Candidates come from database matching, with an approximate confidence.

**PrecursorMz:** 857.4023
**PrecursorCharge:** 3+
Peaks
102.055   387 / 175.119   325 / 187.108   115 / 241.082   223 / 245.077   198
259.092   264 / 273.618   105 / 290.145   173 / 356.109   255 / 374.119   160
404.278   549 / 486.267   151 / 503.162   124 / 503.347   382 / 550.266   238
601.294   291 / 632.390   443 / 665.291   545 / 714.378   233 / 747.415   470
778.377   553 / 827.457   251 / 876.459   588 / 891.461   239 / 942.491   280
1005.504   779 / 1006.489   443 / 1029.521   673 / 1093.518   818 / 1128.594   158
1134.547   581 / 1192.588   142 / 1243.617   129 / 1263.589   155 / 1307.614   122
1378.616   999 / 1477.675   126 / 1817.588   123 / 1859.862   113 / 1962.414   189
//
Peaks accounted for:
- y1 +R, 175.12
- y2 +D, 290.15
- y4 +M[Oxidation]L, 550.27
- y5 +D, 665.29
- y6 +L, 778.38
- y7 +L, 891.46
- y8 +D, 1006.49
- y9 +S, 1093.52
- y10 +V, 1192.59
- y11 +D, 1307.61
- b1 +[iTRAQ8plex]-V, 404.28
- b2 +V, 503.35
- b3 +E, 632.39
- b4 +D, 747.42
- b5 +E, 876.46
- b6 +E, 1005.50
- b7 +E, 1134.55
- b8 +E, 1263.59
- b9 +D, 1378.62
- b10 +V, 1477.68
- y4-CH4SO, 486.27
- y5-CH4SO, 601.29
- y6-CH4SO, 714.38
- y7-CH4SO, 827.46
- y8-CH4SO, 942.49
- y9-CH4SO, 1029.52
- y10-CH4SO, 1128.59
- y11-CH4SO, 1243.62
- VS internal, 187.11
- EE-H2O internal, 241.08
- ED internal, 245.08
- EE internal, 259.09
- EDE-H2O internal, 356.11
- EDE internal, 374.12
- EDEE internal, 503.16
- imm. E, 102.06
Match: [iTRAQ8plex]-VVEDEEEEDVSDLLDM[Oxidation]LDR
Estimated confidence: high, 99%
Mods: an iTRAQ 8-plex tag on the N-terminus and oxidation on M16; Elemental formula: C99[13C]7H172N25[15N]O45S; Monoisotopic mass: 2569.1896 Da; Intensity explained: 96%; Observed mass: 2569.185 Da; Residues whose order the peaks leave open: M16-L17

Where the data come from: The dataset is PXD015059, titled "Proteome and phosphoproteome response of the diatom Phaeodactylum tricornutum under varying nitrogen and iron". Species sampled: Phaeodactylum tricornutum. Instrument: LTQ Orbitrap Velos.